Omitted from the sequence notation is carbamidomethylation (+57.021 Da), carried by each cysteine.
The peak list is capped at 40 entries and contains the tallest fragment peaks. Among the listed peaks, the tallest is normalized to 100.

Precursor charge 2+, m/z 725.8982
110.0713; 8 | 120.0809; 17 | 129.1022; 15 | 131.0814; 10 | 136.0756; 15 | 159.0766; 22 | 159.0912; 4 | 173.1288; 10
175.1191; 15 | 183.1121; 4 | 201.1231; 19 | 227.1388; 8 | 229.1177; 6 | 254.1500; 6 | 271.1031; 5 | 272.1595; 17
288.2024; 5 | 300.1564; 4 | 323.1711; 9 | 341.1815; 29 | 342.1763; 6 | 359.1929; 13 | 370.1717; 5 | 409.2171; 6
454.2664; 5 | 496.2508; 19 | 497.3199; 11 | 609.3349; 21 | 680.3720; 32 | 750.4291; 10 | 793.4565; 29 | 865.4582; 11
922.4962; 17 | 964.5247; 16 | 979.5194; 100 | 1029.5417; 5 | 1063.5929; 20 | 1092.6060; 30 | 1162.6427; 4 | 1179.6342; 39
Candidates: {"SALSLGELALSFSR": "confident, 99%"}
Modified residues: none
Formula: C64H107N17O21
Calculated mass: 1449.7827 Da
Precursor mass error: -0.6 ppm
Share of listed intensity explained: 74%
Cleavages seen: 11 of 13
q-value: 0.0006
Source protein: Trimeric intracellular cation channel type A (Tmem38a, Q3TMP8)
Residues: 5-18
Protein's organism: Mus musculus
Stretches of unproven order: S1-A2, F12-S13
Labelled peaks:
110.0713; 8 [none] | 120.0809; 17 [F immonium] | 129.1022; 15 [none] | 131.0814; 10 [a(2)] | 136.0756; 15 [none] | 159.0766; 22 [b(2)] | 159.0912; 4 [none] | 173.1288; 10 [internal LS-CO]
175.1191; 15 [y(1)] | 183.1121; 4 [internal LS-H2O] | 201.1231; 19 [internal LS] | 227.1388; 8 [none] | 229.1177; 6 [none] | 254.1500; 6 [b(3)-H2O] | 271.1031; 5 [none] | 272.1595; 17 [b(3)]
288.2024; 5 [none] | 300.1564; 4 [internal LGE] | 323.1711; 9 [none] | 341.1815; 29 [b(4)-H2O] | 342.1763; 6 [none] | 359.1929; 13 [b(4)] | 370.1717; 5 [none] | 409.2171; 6 [y(3)]
454.2664; 5 [b(5)-H2O] | 496.2508; 19 [y(4)] | 497.3199; 11 [none] | 609.3349; 21 [y(5)] | 680.3720; 32 [y(6)] | 750.4291; 10 [none] | 793.4565; 29 [y(7)] | 865.4582; 11 [none]
922.4962; 17 [y(8)] | 964.5247; 16 [none] | 979.5194; 100 [y(9)] | 1029.5417; 5 [none] | 1063.5929; 20 [none] | 1092.6060; 30 [y(10)] | 1162.6427; 4 [none] | 1179.6342; 39 [y(11)]

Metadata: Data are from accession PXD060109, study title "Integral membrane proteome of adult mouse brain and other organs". The sample under study is from Mus musculus. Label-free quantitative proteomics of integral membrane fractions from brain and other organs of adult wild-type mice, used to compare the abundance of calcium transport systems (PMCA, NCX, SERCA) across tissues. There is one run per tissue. Proteolysis was carried out with trypsin.